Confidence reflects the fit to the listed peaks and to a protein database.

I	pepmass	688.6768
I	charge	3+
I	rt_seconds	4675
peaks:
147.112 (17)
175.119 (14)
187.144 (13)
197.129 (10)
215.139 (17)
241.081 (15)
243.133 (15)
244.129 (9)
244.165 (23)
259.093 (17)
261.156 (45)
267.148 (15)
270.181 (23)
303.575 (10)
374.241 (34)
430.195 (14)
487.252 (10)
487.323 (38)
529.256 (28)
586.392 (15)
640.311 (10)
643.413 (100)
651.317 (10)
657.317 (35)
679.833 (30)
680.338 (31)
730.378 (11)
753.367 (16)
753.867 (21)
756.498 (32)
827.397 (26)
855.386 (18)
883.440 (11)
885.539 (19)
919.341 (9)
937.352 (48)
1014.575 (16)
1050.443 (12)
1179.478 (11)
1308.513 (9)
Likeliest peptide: KGDEVQC(+47.98)EIEELGVIINK - fairly high
Chemical formula: C86H146N22O34S
Error: -0.3 ppm
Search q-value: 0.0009
Precursor neutral mass: 2063.009 Da
Annotated peaks: 147.112 (y1+); 215.139 (EI-CO internal); 241.081 (EE-H2O internal); 243.133 (EI internal); 244.129 (y2-NH3+); 244.165 (y4++); 259.093 (EE internal); 261.156 (y2+); 270.181 (LGV internal); 374.241 (y3+); 430.195 (b4+); 487.323 (y4+); 529.256 (b5+); 586.392 (y5+); 643.413 (y6+); 657.317 (b6+); 756.498 (y7+); 885.539 (y8+); 919.341 (b8-H2O+); 937.352 (b8+); 1014.575 (y9+); 1050.443 (b9+); 1179.478 (b10+); 1308.513 (b11+)

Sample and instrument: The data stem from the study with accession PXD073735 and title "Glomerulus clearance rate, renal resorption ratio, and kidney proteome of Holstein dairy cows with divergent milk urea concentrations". The sample derives from Bos taurus. Experimental condition: strain: German Holstein; material: kidney cortex and medulla; medium: total mixed ration, 15% crude protein. Proteins were digested with trypsin. The measurements were made on Q Exactive HF.